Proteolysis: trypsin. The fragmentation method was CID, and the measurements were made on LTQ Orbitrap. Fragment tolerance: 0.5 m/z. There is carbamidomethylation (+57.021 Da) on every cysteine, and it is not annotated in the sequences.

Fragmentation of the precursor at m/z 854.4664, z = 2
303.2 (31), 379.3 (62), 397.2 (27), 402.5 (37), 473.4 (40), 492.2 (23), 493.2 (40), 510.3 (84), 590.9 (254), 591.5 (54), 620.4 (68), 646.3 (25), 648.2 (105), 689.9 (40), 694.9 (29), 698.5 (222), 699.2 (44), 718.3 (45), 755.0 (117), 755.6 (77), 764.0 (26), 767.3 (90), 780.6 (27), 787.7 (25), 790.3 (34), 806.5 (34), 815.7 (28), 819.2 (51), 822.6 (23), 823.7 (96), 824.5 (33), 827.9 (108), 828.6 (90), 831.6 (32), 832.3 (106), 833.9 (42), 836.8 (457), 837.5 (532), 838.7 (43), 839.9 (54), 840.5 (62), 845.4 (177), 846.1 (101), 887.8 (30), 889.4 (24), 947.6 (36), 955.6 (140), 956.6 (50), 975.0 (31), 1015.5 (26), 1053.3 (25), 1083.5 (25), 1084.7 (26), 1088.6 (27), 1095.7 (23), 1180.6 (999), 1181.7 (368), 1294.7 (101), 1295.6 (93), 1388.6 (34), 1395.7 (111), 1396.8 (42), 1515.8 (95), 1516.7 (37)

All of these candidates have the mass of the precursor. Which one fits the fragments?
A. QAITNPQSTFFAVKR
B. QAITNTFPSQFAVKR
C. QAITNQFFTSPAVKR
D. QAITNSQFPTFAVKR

A: QAITNPQSTFFAVKR. Counting the matched b and y ions gives 17 for A, 14 for B, 13 for C and 14 for D.

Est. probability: 99%
Explained peaks: 303.2 [y2] | 473.4 [y4] | 620.4 [y5] | 767.3 [y6] | 955.6 [y8] | 1083.5 [y9] | 1180.6 [y10] | 590.9 [y10(2+)] | 1294.7 [y11] | 648.2 [y11(2+)] | 1395.7 [y12] | 698.5 [y12(2+)] | 755.0 [y13(2+)] | 840.5 [b8] | 1088.6 [b10] | 397.2 [b4-17] | 510.3 [b5-18] | 1388.6 [b13-17] | 1515.8 [b14-18] | 845.4 [parent-18(2+)] | 956.6 [y8+i] | 1181.7 [y10+i] | 1295.6 [y11+i] | 1396.8 [y12+i]